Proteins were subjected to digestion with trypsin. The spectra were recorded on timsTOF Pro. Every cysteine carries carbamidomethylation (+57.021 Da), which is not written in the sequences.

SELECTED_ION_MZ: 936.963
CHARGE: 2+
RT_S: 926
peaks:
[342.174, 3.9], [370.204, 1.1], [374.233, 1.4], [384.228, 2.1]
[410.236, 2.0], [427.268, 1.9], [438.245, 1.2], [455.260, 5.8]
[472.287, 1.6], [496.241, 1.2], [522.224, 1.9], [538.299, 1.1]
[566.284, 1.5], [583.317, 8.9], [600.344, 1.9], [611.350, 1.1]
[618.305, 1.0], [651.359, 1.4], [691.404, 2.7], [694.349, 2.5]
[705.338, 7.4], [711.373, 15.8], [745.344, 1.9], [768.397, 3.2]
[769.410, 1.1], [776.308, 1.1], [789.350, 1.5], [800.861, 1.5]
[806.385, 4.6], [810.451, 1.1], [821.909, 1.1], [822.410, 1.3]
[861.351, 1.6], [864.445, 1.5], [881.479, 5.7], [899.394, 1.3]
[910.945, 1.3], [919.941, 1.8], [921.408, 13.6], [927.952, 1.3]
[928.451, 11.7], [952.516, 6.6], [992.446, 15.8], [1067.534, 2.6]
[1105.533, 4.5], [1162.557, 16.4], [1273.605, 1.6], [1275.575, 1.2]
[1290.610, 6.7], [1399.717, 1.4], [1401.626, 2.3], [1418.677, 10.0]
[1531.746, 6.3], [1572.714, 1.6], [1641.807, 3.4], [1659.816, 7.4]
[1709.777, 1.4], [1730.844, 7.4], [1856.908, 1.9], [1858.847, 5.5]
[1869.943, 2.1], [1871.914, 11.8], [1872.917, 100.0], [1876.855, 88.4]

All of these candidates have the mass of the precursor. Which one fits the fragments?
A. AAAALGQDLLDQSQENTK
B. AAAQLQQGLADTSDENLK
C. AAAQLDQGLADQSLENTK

Final answer: B, AAAQLQQGLADTSDENLK. Matched b and y ions per candidate: 6 for A, 21 for B and 6 for C.

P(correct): 0.99
Fragment matches: 1872.917 [p], 1162.557 [y11], 992.446 [y9], 711.373 [b7], 921.408 [y8], 928.451 [p-NH3 2+], 1418.677 [y13], 583.317 [b6], 705.338 [y6], 1730.844 [y16], 1659.816 [y15], 1290.610 [y12], 952.516 [b10], 1531.746 [y14], 455.260 [b5], 881.479 [b9], 806.385 [y7], 1105.533 [y10], 342.174 [b4], 1641.807 [y15-H2O], 768.397 [b8], 1067.534 [b11], 694.349 [b7-NH3], 1401.626 [y13-NH3], 789.350 [y7-NH3], 566.284 [b6-NH3], 864.445 [b9-NH3], 1709.777 [b17-NH3], 374.233 [y3], 927.952 [p-H2O 2+], 370.204 [internal QLQ], 618.305 [y5]